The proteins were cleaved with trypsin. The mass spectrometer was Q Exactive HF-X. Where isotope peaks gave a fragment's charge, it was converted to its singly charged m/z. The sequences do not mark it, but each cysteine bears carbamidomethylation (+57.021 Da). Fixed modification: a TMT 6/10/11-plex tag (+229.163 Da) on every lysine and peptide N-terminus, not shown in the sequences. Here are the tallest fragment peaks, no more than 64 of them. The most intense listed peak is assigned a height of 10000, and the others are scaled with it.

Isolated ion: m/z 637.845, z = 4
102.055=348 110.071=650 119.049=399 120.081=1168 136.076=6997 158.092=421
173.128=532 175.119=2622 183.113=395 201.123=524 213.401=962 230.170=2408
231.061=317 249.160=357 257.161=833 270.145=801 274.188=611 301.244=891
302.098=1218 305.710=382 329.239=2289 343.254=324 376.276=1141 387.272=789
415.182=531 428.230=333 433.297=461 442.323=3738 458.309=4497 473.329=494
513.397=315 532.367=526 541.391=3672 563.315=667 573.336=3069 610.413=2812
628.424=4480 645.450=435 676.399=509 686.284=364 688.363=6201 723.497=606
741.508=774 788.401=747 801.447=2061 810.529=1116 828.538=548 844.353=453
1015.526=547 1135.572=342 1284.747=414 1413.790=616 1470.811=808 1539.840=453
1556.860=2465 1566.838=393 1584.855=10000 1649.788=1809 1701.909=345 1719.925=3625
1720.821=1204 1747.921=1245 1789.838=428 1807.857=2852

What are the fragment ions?
175.119 y1+ +R | 274.188 y2+ +V | 387.272 y3+ +L | 458.309 y4+ +A | 573.336 y5+ +D | 688.363 y6+ +D | 801.447 y7+ +L | 1135.572 y10+ +GNY | 1649.788 y15+ | 1720.821 y16+ +A | 1807.857 y17+ +S | 329.239 b1+ +V | 442.323 b2+ +L | 541.391 b3+ +V | 628.424 b4+ +S | 741.508 b5+ +L | 828.538 b6+ +S | 1284.747 b11+ | 1413.790 b12+ +E | 1470.811 b13+ +G | 1584.855 b14+ +N | 1747.921 b15+ +Y | 158.092 y1-NH3+ | 257.161 y2-NH3+ | 1789.838 y17-H2O+ | 610.413 b4-H2O+ | 723.497 b5-H2O+ | 810.529 b6-H2O+ | 1566.838 b14-H2O+ | 301.244 a1+ | 513.397 a3+ | 1556.860 a14+ | 1719.925 a15+ | 173.128 SL-CO internal | 183.113 SL-H2O internal | 201.123 SL internal | 231.061 DD internal | 302.098 DEG internal | 415.182 LDDA internal | 102.055 imm(E) | 136.076 imm(Y) | 230.170 intact tag

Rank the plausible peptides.
VLVSLSAGGRDEGNYLDDALVR (99%)

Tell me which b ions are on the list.
b1, b2, b3, b4, b5, b6, b11, b12, b13, b14 and b15.

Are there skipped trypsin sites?
Total missed: 1 (after R10).

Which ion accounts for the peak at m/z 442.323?
The annotation at m/z 442.323 is b2+, which stands for the first 2 residues (VL), charge 1+.